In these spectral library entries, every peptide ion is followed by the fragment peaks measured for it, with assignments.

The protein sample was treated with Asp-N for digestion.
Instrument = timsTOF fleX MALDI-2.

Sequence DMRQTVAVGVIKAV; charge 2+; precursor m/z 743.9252
    pic 219.078 intensité 32 = a2
    pic 225.159 intensité 32
    pic 228.133 intensité 55 = internal AVG
    pic 242.186 intensité 209 = internal IK
    pic 250.134 intensité 42
    pic 271.123 intensité 137
    pic 283.173 intensité 38
    pic 317.217 intensité 175 = y3
    pic 375.183 intensité 48 = a3
    pic 386.149 intensité 149 = b3-NH3
    pic 388.218 intensité 39
    pic 399.183 intensité 63
    pic 400.216 intensité 60 = internal QTVA
    pic 403.173 intensité 120 = b3
    pic 404.185 intensité 59
    pic 416.204 intensité 51 = internal MRQ
    pic 427.175 intensité 39
    pic 451.733 intensité 32
    pic 466.184 intensité 35
    pic 479.731 intensité 32
    pic 482.222 intensité 46
    pic 489.262 intensité 47
    pic 500.232 intensité 32
    pic 514.205 intensité 135 = b4-NH3
    pic 517.257 intensité 49 = internal MRQT
    pic 528.328 intensité 34
    pic 531.239 intensité 58 = b4
    pic 532.230 intensité 56
    pic 553.297 intensité 42
    pic 571.236 intensité 37
    pic 580.217 intensité 83
    pic 588.257 intensité 68
    pic 588.332 intensité 59
    pic 588.398 intensité 36
    pic 597.249 intensité 172
    pic 599.305 intensité 36
    pic 604.286 intensité 46 = a5
    pic 614.264 intensité 51 = b5-H2O
    pic 615.259 intensité 255 = b5-NH3
    pic 615.340 intensité 51
    pic 617.325 intensité 37
    pic 618.869 intensité 55
    pic 632.281 intensité 340 = b5
    pic 644.320 intensité 37
    pic 659.330 intensité 39
    pic 659.367 intensité 66
    pic 670.338 intensité 32
    pic 685.385 intensité 226 = b13++
    pic 686.912 intensité 58
    pic 687.365 intensité 73
    pic 688.331 intensité 36
    pic 689.311 intensité 38
    pic 694.891 intensité 32
    pic 696.310 intensité 192
    pic 703.313 intensité 46
    pic 703.360 intensité 332
    pic 714.322 intensité 47 = b6-NH3
    pic 730.359 intensité 58
    pic 731.347 intensité 212 = b6
    pic 731.374 intensité 44
    pic 757.364 intensité 35
    pic 758.420 intensité 117
    pic 774.394 intensité 362 = a7
    pic 776.385 intensité 36
    pic 785.359 intensité 110 = b7-NH3
    pic 786.431 intensité 34
    pic 802.386 intensité 647 = b7
    pic 813.417 intensité 66
    pic 815.450 intensité 63
    pic 829.440 intensité 35
    pic 842.390 intensité 45
    pic 843.440 intensité 82
    pic 859.417 intensité 75
    pic 873.459 intensité 333 = a8
    pic 901.453 intensité 222 = b8
    pic 914.464 intensité 70
    pic 914.518 intensité 148
    pic 915.499 intensité 60
    pic 916.531 intensité 49
    pic 930.474 intensité 361 = a9
    pic 942.484 intensité 77
    pic 945.523 intensité 35
    pic 958.473 intensité 844 = b9
    pic 968.536 intensité 49
    pic 1011.532 intensité 68
    pic 1027.607 intensité 36
    pic 1028.601 intensité 94
    pic 1029.545 intensité 999 = a10
    pic 1031.575 intensité 39
    pic 1055.602 intensité 55
    pic 1056.559 intensité 39
    pic 1056.605 intensité 85
    pic 1057.541 intensité 922 = b10
    pic 1142.602 intensité 51
    pic 1142.630 intensité 668 = a11
    pic 1170.627 intensité 878 = b11
    pic 1187.642 intensité 96
    pic 1351.749 intensité 150 = b13-H2O
    pic 1468.818 intensité 89
    pic 1486.844 intensité 415 = p
Confidence in the match: firm, 99%

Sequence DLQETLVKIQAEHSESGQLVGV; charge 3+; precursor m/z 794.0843
    pic 213.165 intensité 30
    pic 241.082 intensité 34
    pic 249.102 intensité 37
    pic 324.122 intensité 51
    pic 338.147 intensité 26 = internal AEH
    pic 357.178 intensité 75 = b3
    pic 359.162 intensité 30
    pic 420.200 intensité 38
    pic 440.190 intensité 33
    pic 441.197 intensité 35
    pic 462.243 intensité 27
    pic 467.215 intensité 27
    pic 469.321 intensité 26
    pic 486.227 intensité 49 = b4
    pic 487.218 intensité 47
    pic 492.272 intensité 31
    pic 498.201 intensité 70
    pic 514.238 intensité 27
    pic 515.243 intensité 31
    pic 522.795 intensité 38
    pic 536.227 intensité 29
    pic 553.297 intensité 38
    pic 554.286 intensité 33
    pic 569.257 intensité 107 = b5-H2O
    pic 587.264 intensité 69 = b5
    pic 587.281 intensité 33
    pic 592.308 intensité 41
    pic 598.254 intensité 34
    pic 598.292 intensité 61 = y12-NH3++
    pic 606.711 intensité 38
    pic 609.255 intensité 29
    pic 628.331 intensité 27
    pic 630.628 intensité 27
    pic 635.361 intensité 40
    pic 653.347 intensité 29
    pic 653.375 intensité 33
    pic 660.261 intensité 30
    pic 665.245 intensité 32
    pic 665.337 intensité 40
    pic 666.323 intensité 34
    pic 668.222 intensité 27
    pic 669.319 intensité 57
    pic 674.348 intensité 29
    pic 674.859 intensité 30
    pic 677.229 intensité 32
    pic 682.334 intensité 37 = b6-H2O
    pic 683.334 intensité 81 = b6-NH3
    pic 692.353 intensité 26
    pic 699.381 intensité 29
    pic 701.339 intensité 38
    pic 702.354 intensité 30
    pic 703.698 intensité 36
    pic 707.384 intensité 30
    pic 708.399 intensité 38
    pic 727.044 intensité 31
    pic 739.287 intensité 30
    pic 749.422 intensité 36
    pic 752.271 intensité 26
    pic 753.405 intensité 33 = b13++
    pic 776.392 intensité 32
    pic 777.344 intensité 32
    pic 788.412 intensité 49 = y8
    pic 789.438 intensité 27
    pic 797.916 intensité 27
    pic 799.424 intensité 70 = b7
    pic 811.909 intensité 31
    pic 820.411 intensité 81
    pic 826.337 intensité 50
    pic 850.380 intensité 30
    pic 862.942 intensité 39
    pic 869.951 intensité 33
    pic 875.423 intensité 97
    pic 889.404 intensité 26
    pic 905.457 intensité 39
    pic 934.442 intensité 29
    pic 940.983 intensité 36
    pic 969.442 intensité 42
    pic 979.988 intensité 30
    pic 1016.429 intensité 30
    pic 1040.617 intensité 91 = b9
    pic 1045.530 intensité 112 = b19-NH3++
    pic 1067.483 intensité 37
    pic 1069.057 intensité 27
    pic 1132.571 intensité 27
    pic 1168.663 intensité 48 = b10
    pic 1195.579 intensité 93 = y12-NH3
    pic 1295.654 intensité 37
    pic 1520.802 intensité 29
    pic 1622.860 intensité 37
    pic 1721.868 intensité 75 = b15
    pic 1845.928 intensité 54
    pic 1866.926 intensité 99
    pic 1882.943 intensité 181
    pic 1965.980 intensité 202 = a18
    pic 1975.961 intensité 82 = b18-H2O
    pic 1993.972 intensité 999 = b18
    pic 2062.032 intensité 53
    pic 2079.069 intensité 196 = a19
    pic 2107.059 intensité 682 = b19
    pic 2206.136 intensité 60 = b20
Confidence in the match: firm, 99%

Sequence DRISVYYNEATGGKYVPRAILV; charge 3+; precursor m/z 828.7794
    pic 280.178 intensité 13
    pic 308.178 intensité 17
    pic 368.192 intensité 12 = b3-NH3
    pic 393.262 intensité 13
    pic 421.257 intensité 32
    pic 437.215 intensité 12
    pic 472.251 intensité 12 = b4
    pic 543.321 intensité 32 = a5
    pic 553.198 intensité 11
    pic 554.370 intensité 10 = y5-NH3
    pic 570.769 intensité 11 = b9++
    pic 571.323 intensité 43 = b5
    pic 637.893 intensité 12
    pic 651.423 intensité 11 = y6-NH3
    pic 668.445 intensité 79 = y6
    pic 706.388 intensité 54 = a6
    pic 734.383 intensité 157 = b6
    pic 767.513 intensité 43 = y7
    pic 823.443 intensité 14
    pic 830.453 intensité 16
    pic 831.488 intensité 18
    pic 831.514 intensité 13
    pic 859.908 intensité 15
    pic 869.453 intensité 53 = a7
    pic 897.448 intensité 108 = b7
    pic 909.457 intensité 20
    pic 914.465 intensité 12
    pic 930.572 intensité 107 = y8
    pic 983.497 intensité 14 = a8
    pic 1011.484 intensité 29 = b8
    pic 1012.480 intensité 38
    pic 1059.661 intensité 11
    pic 1112.530 intensité 15 = a9
    pic 1113.530 intensité 24
    pic 1115.701 intensité 14 = y10
    pic 1116.684 intensité 13
    pic 1140.534 intensité 34 = b9
    pic 1172.707 intensité 42 = y11
    pic 1183.564 intensité 13
    pic 1211.560 intensité 12 = b10
    pic 1273.757 intensité 54 = y12
    pic 1344.775 intensité 13 = y13
    pic 2351.298 intensité 10 = y21-H2O
    pic 2368.275 intensité 47
    pic 2482.166 intensité 10
    pic 2484.326 intensité 999 = p
Confidence in the match: firm, 99%